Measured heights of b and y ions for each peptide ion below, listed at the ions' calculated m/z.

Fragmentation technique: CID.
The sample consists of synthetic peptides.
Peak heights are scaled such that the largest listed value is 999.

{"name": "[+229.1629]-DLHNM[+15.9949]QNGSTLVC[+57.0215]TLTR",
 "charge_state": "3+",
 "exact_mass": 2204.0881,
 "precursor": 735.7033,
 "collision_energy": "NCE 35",
 "mz": [1349.684, 1242.573, 1221.626, 1107.583, 1098.520, 1050.561, 1015.995, 984.477, 965.472, 963.529, 930.956, 908.930, 874.414, 862.482, 858.406, 856.418, 805.885, 778.390, 749.397, 748.863, 728.856, 709.383, 675.346, 672.314, 650.329, 621.790, 611.316, 595.340, 578.274, 554.295, 549.764, 492.742, 490.298, 458.281, 431.744, 428.713, 389.251, 375.202, 355.195, 345.197, 325.668, 298.174, 276.167],
 "h": [108, 27, 243, 405, 54, 189, 216, 108, 162, 486, 351, 54, 54, 459, 189, 243, 81, 216, 648, 108, 27, 999, 216, 567, 756, 189, 351, 621, 324, 27, 513, 270, 216, 189, 27, 378, 81, 27, 297, 378, 27, 135, 81],
 "ann": ["y12", "b9", "y11", "y10", "b7", "y9", "b16^2", "b6", "b15^2", "y8", "y16^2", "b14^2", "y15^2", "y7", "b13^2", "b5", "y14^2", "b12^2", "y6", "y13^2", "b11^2", "b4", "y12^2", "b10^2", "y5", "b9^2", "y11^2", "b3", "b8^2", "y10^2", "b7^2", "b6^2", "y4", "b2", "y7^2", "b5^2", "y3", "y6^2", "b4^2", "b1", "y5^2", "b3^2", "y2"]}

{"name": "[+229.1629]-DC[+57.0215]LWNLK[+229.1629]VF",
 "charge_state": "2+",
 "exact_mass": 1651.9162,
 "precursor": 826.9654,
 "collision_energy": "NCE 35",
 "mz": [1308.734, 1148.703, 1035.619, 1031.518, 918.434, 849.540, 804.391, 744.426, 735.497, 694.892, 622.413, 618.312, 505.228, 345.197],
 "h": [110, 70, 180, 130, 150, 140, 180, 699, 120, 999, 140, 110, 90, 80],
 "ann": ["y8", "y7", "y6", "b6", "b5", "y5", "b4", "b8^2", "y4", "b7^2", "y3", "b3", "b2", "b1"]}

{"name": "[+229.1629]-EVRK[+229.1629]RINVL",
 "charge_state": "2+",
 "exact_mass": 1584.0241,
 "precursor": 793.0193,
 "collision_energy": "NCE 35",
 "mz": [1226.826, 971.640, 727.472, 677.938, 620.916, 614.382, 564.382, 486.324, 359.213],
 "h": [30, 80, 400, 250, 40, 999, 70, 10, 30],
 "ann": ["y8", "b4", "b8^2", "b7^2", "b6^2", "b3", "y7^2", "b4^2", "b1"]}

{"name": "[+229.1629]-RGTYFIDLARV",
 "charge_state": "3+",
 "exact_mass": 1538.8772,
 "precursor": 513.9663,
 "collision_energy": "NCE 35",
 "mz": [854.472, 686.420, 633.856, 598.337, 573.336, 541.795, 498.779, 484.282, 458.309, 443.293, 427.740, 386.271, 354.206, 345.224, 343.713],
 "h": [36, 143, 143, 178, 214, 999, 107, 143, 428, 214, 178, 36, 36, 36, 107],
 "ann": ["b5", "y6", "b9^2", "b8^2", "y5", "b7^2", "y8^2", "b6^2", "y4", "b2", "b5^2", "b1", "b4^2", "y3", "y6^2"]}

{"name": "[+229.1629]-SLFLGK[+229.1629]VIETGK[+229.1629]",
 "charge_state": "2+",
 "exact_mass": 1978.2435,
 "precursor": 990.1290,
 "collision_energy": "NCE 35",
 "mz": [1663.056, 1603.982, 1549.972, 1546.961, 1445.913, 1402.903, 1316.871, 1289.819, 1232.798, 1203.786, 1104.718, 875.540, 832.032, 802.495, 776.472, 775.490, 773.984, 747.460, 723.460, 701.955, 690.439, 663.387, 658.939, 645.413, 616.903, 602.397, 577.355, 552.863, 534.345, 433.297, 430.286, 376.276, 317.202],
 "h": [80, 100, 270, 160, 639, 360, 500, 999, 180, 619, 709, 719, 270, 80, 689, 310, 120, 150, 230, 240, 390, 549, 110, 340, 70, 130, 639, 90, 689, 260, 330, 190, 150],
 "ann": ["y11", "b11", "y10", "b10", "b9", "y9", "b8", "y8", "y7", "b7", "b6", "y6", "y11^2", "b11^2", "y5", "y10^2", "b10^2", "b5", "b9^2", "y9^2", "b4", "y4", "b8^2", "y8^2", "y7^2", "b7^2", "b3", "b6^2", "y3", "y2", "b2", "y1", "b1"]}

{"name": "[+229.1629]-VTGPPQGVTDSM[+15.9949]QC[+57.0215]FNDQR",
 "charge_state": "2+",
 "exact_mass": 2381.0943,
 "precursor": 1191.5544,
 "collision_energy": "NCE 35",
 "mz": [1417.547, 1201.472, 1181.636, 1114.440, 1066.609, 965.562, 948.404, 809.472, 487.308, 430.286],
 "h": [250, 500, 999, 250, 250, 749, 500, 250, 500, 250],
 "ann": ["y11", "y9", "b10", "y8", "b9", "b8", "y16^2", "b6", "b3", "b2"]}

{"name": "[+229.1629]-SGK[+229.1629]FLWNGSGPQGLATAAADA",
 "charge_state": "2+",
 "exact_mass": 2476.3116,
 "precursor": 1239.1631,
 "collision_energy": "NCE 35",
 "mz": [1888.048, 1717.943, 1589.884, 1492.831, 1435.810, 1348.778, 1291.756, 1194.639, 1186.570, 1177.713, 1137.126, 1129.548, 1101.607, 1081.066, 1066.089, 1052.555, 1042.516, 1030.570, 991.634, 985.495, 980.046, 944.528, 888.442, 887.986, 878.550, 859.475, 795.446, 760.384, 746.919, 731.482, 703.362, 590.278],
 "h": [14, 27, 14, 14, 27, 14, 205, 999, 438, 356, 397, 55, 547, 68, 383, 68, 96, 342, 205, 68, 424, 561, 233, 55, 123, 260, 27, 27, 55, 55, 41, 14],
 "ann": ["b14", "b12", "b11", "b10", "b9", "b8", "b7", "b20^2", "y14", "b6", "b19^2", "y13", "b18^2", "y20^2", "b17^2", "y19^2", "y12", "b16^2", "b5", "y11", "b15^2", "b14^2", "y10", "b13^2", "b4", "b12^2", "b11^2", "y9", "b10^2", "b3", "y8", "y7"]}

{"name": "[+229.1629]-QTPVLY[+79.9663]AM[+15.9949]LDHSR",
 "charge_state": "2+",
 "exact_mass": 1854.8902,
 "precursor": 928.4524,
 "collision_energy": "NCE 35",
 "mz": [1681.786, 1594.754, 1498.676, 1457.695, 1397.628, 1342.668, 1300.576, 1229.584, 1201.507, 1088.423, 1082.548, 1011.511, 845.393, 841.397, 797.881, 774.356, 768.482, 749.842, 699.318, 655.398, 627.321, 601.257, 556.329, 544.715, 514.237, 459.276, 399.210, 387.682, 358.229],
 "h": [40, 20, 160, 639, 490, 110, 100, 60, 140, 130, 100, 100, 140, 110, 70, 80, 230, 80, 40, 330, 170, 10, 20, 20, 150, 559, 999, 10, 330],
 "ann": ["b12", "b11", "y12", "b10", "y11", "b9", "y10", "b8", "y9", "y8", "b7", "b6", "y7", "b12^2", "b11^2", "y6", "b5", "y12^2", "y11^2", "b4", "y5", "y9^2", "b3", "y8^2", "y4", "b2", "y3", "y6^2", "b1"]}

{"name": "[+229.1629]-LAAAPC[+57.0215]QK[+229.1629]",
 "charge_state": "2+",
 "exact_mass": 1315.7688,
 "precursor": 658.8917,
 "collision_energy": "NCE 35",
 "mz": [974.529, 941.508, 903.492, 832.455, 813.449, 761.418, 664.365, 653.418, 556.366, 504.334, 487.768, 485.328, 452.250, 416.731, 414.291, 381.212, 376.276, 343.254],
 "h": [280, 130, 290, 220, 100, 999, 10, 30, 769, 220, 140, 460, 20, 60, 270, 20, 450, 190],
 "ann": ["y7", "b7", "y6", "y5", "b6", "y4", "y3", "b5", "b4", "y2", "y7^2", "b3", "y6^2", "y5^2", "b2", "y4^2", "y1", "b1"]}

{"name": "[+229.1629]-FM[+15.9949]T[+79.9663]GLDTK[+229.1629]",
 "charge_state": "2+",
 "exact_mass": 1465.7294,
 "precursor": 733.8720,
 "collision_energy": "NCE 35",
 "mz": [1091.468, 1090.505, 990.421, 943.470, 875.394, 762.310, 705.434, 592.350, 545.756, 524.274, 477.323, 377.239, 376.276],
 "h": [30, 30, 410, 10, 80, 999, 120, 160, 110, 50, 879, 90, 150],
 "ann": ["b7", "y7", "b6", "y6", "b5", "b4", "y4", "y3", "y7^2", "b2", "y2", "b1", "y1"]}

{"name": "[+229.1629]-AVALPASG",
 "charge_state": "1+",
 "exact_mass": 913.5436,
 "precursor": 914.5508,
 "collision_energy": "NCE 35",
 "mz": [839.519, 752.487, 681.450, 584.397, 471.313, 400.276, 301.207],
 "h": [150, 100, 30, 999, 629, 220, 80],
 "ann": ["b7", "b6", "b5", "b4", "b3", "b2", "b1"]}

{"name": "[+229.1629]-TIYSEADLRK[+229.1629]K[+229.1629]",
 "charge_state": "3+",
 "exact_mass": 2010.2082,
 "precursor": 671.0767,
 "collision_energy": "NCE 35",
 "mz": [1009.504, 841.006, 823.440, 784.464, 659.416, 639.848, 607.365, 594.895, 501.863, 444.302, 331.218],
 "h": [200, 30, 20, 30, 20, 40, 20, 20, 999, 10, 10],
 "ann": ["b7", "y10^2", "b5", "y9^2", "y7^2", "b9^2", "b3", "y6^2", "y4^2", "b2", "b1"]}

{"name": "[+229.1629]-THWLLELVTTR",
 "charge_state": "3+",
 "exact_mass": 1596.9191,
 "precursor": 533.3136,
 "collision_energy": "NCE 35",
 "mz": [1009.567, 944.578, 880.524, 831.493, 767.440, 718.409, 661.887, 654.356, 611.363, 589.367, 565.832, 561.829, 505.287, 476.283, 468.277, 440.766, 416.250, 384.224, 377.214, 327.682, 276.167, 234.642, 189.111, 175.119],
 "h": [10, 90, 20, 559, 120, 480, 40, 120, 90, 400, 50, 480, 999, 450, 430, 340, 30, 729, 230, 549, 40, 10, 30, 10],
 "ann": ["b6", "y8", "b5", "y7", "b4", "y6", "b9^2", "b3", "b8^2", "y5", "y9^2", "b7^2", "b6^2", "y4", "b2", "b5^2", "y7^2", "b4^2", "y3", "b3^2", "y2", "b2^2", "y3^2", "y1"]}